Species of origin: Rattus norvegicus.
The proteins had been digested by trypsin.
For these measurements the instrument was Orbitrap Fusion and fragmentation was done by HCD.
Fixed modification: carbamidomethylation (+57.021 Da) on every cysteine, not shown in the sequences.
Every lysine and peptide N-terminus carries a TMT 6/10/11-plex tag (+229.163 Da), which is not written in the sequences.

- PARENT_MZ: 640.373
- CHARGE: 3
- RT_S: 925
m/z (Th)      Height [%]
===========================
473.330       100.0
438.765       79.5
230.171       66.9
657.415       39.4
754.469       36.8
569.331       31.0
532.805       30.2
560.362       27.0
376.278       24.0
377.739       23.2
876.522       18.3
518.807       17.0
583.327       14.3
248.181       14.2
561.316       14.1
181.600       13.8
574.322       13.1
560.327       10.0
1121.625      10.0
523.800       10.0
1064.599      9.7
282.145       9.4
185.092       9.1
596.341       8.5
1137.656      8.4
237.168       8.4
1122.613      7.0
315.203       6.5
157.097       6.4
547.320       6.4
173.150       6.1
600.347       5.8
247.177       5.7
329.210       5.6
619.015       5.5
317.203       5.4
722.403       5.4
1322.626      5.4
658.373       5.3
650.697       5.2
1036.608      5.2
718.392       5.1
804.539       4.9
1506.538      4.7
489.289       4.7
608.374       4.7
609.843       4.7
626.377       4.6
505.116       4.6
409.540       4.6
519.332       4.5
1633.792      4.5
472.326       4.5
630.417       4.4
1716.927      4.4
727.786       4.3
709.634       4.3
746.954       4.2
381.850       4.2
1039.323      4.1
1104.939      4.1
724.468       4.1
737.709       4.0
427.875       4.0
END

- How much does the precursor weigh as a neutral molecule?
  Multiplying (m/z − 1.00728) by 3 gives a neutral mass of 1918.097 Da.

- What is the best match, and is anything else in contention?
  SKSDTSTPPSPK - very strong

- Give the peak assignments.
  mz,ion
376.278,y1
473.330,y2
237.168,y2^2
560.362,y3
657.415,y4
329.210,y4^2
754.469,y5
377.739,y5^2
317.203,b1
876.522,b4
438.765,b4^2
489.289,b5^2
1064.599,b6
532.805,b6^2
583.327,b7^2
523.800,b6-H2O^2
574.322,b7-H2O^2
1036.608,a6
157.097,internal-PS-CO
185.092,internal-PS
282.145,internal-PPS
560.327,internal-KSD
230.171,cleaved tag

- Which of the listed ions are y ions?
  y1, y2, y3, y4 and y5.

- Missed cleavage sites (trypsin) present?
  Cleavage did not occur after K2; the total is 1.